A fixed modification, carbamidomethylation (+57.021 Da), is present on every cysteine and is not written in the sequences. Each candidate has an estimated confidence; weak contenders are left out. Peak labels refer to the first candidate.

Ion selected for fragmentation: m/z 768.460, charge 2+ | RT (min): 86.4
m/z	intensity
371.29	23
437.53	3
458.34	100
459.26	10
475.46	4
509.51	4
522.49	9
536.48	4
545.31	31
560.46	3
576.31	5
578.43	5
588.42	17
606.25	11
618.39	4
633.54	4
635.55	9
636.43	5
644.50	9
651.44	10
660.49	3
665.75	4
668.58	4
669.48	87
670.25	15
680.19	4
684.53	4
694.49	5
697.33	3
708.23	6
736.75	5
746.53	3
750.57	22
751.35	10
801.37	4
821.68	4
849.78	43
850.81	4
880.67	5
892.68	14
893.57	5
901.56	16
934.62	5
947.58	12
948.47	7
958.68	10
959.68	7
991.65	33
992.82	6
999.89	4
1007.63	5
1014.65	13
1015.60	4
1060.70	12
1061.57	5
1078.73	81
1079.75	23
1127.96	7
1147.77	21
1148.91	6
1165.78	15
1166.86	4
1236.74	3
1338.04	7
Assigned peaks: y3 371.29, y4 458.34, y4 isotope 459.26, b5 522.49, y5 545.31, b6 635.55, y6 644.50, y12++ 669.48, b7-H2O 746.53, b8 892.68, b8 isotope 893.57, y8 901.56, b9 991.65, b9 isotope 992.82, y9 1014.65, y9 isotope 1015.60, b10-H2O 1060.70, b10-H2O isotope 1061.57, b10 1078.73, b10 isotope 1079.75, b11-H2O 1147.77, b11-H2O isotope 1148.91, b11 1165.78, b11 isotope 1166.86
Candidate: VVPLLLEQVSSPVR
P(correct): 0.99
PTMs: none; Formula: C70H122N18O20; Calculated mass: 1534.9083 Da; Matched intensity: 65%; Backbone bonds with an ion: 7 of 13; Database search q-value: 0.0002; Order not shown by the fragments: P3-L5, E7-Q8, P12-R14

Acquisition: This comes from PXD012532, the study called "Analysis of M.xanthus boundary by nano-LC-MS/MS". Taxon: Myxococcus xanthus DK 1622. The protease here was trypsin. Fragmentation was carried out by CID, with LTQ Orbitrap Velos as the instrument. The fragment scans are low resolution (about ±0.5 m/z).